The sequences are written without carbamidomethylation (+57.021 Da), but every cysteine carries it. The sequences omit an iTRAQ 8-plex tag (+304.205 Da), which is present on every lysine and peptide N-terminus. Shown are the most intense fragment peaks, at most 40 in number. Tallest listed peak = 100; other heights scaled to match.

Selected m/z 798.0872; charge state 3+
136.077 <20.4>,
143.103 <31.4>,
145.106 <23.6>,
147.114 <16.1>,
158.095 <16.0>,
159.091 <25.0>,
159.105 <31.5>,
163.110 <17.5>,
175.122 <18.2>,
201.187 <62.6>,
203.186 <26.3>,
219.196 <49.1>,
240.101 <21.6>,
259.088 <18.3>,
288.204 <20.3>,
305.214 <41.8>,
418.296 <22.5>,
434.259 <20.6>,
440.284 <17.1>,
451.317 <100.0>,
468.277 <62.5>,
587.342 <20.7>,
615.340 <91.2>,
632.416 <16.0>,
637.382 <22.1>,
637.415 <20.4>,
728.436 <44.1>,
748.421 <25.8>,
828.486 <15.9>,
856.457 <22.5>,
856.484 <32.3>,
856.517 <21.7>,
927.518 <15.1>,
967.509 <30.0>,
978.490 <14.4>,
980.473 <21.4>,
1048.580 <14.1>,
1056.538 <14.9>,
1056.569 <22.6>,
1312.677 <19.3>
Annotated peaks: 451.317 y1; 967.509 y5; 468.277 b1; 615.340 b2; 728.436 b3; 856.484 b4; 927.518 b5; 1056.569 b6; 1312.677 b8; 748.421 y3-NH3; 440.284 a1; 587.342 a2; 828.486 a4; 136.077 Y immonium; 159.091 W immonium; 305.214 tag ion
Rank 1: YFLQAEQQLSDQWK - 99%
Calculated mass: 2391.2684 Da | Mass error: -12.0 ppm | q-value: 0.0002 | Species: Arachis hypogaea | Stretches of unproven order: S10-W13

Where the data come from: Origin (species): Arachis hypogaea. Conditions of this sample: run type: fraction series; material: shell; extract: high-pH reversed-phase peptide fraction; itraq channels: mixed treatment conditions. Proteins were cut into peptides with trypsin. Spectrometer: TripleTOF 5600.